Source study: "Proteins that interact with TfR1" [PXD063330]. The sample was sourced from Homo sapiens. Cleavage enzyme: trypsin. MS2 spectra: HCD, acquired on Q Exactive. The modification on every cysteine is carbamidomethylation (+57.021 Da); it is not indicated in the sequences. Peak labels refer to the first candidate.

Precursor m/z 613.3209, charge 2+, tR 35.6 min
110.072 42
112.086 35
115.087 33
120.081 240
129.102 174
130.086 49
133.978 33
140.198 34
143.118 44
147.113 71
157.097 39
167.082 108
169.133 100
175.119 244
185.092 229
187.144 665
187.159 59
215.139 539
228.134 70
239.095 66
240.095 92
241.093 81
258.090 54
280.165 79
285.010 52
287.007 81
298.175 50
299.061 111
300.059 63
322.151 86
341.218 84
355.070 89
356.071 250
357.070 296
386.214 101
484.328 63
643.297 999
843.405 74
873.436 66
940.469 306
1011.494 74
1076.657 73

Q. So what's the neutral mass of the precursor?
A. Computed: 1224.627 Da. Method: (m/z − 1.00728) × 2.

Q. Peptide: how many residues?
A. 12 residues long.

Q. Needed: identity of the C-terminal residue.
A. Arginine, R.

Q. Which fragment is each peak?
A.
175.119: y1
386.214: y4
643.297: y6
322.151: y6++
843.405: y8
940.469: y9
1011.494: y10
215.139: b2
187.144: a2
157.097: int PS-CO
167.082: int PS-H2O
185.092: int PS
258.090: int PC
280.165: int PSL-H2O
298.175: int PSL
112.086: Imm-R-NH3

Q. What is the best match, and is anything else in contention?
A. TLAPSLPCPGGR - 0.99

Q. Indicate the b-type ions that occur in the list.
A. b2.

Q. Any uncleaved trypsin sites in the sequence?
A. Zero.

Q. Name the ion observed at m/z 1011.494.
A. The peak at m/z 1011.494 is y10: the last 10 residues (APSLPCPGGR), charge 1+.